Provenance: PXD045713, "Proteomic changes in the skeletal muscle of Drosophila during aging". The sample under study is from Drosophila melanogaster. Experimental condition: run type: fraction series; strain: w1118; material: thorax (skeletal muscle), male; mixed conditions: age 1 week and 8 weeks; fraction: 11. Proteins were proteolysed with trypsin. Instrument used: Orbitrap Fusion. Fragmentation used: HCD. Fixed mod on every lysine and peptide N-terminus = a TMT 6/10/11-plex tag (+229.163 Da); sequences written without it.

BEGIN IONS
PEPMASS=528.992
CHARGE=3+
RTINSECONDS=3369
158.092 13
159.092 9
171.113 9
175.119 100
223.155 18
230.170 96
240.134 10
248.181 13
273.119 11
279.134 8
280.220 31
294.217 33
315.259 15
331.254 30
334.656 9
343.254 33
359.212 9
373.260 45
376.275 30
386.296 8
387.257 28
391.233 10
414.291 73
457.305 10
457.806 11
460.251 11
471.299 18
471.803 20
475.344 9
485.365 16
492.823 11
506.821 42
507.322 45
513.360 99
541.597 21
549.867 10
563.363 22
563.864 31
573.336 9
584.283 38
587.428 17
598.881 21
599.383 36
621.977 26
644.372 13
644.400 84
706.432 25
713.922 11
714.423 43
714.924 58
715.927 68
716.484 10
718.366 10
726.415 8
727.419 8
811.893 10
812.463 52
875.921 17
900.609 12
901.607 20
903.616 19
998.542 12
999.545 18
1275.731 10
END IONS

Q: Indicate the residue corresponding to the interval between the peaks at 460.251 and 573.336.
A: The residue mass of leucine or isoleucine (L/I) is 113.084, which matches the gap of 113.085.

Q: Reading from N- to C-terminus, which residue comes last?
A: Arginine (R)

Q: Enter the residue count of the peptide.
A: It has 10 residues.

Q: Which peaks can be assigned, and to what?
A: y1-NH3 158.09 | W immonium 159.09 | y1 175.12 | tag ion 230.17 | internal PAA 240.13 | y2-NH3 273.12 | b1^2 294.22 | b2^2 387.26 | y4 460.25 | b4^2 471.30 | b4^2+i 471.80 | b5^2 506.82 | b5^2+i 507.32 | b6^2 563.36 | b6^2+i 563.86 | y5 573.34 | b1 587.43 | b7^2 598.88 | y6 644.37 | y8 812.46 | y9 998.54

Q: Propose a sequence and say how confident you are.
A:
- KWPAAIAVDR (0.99)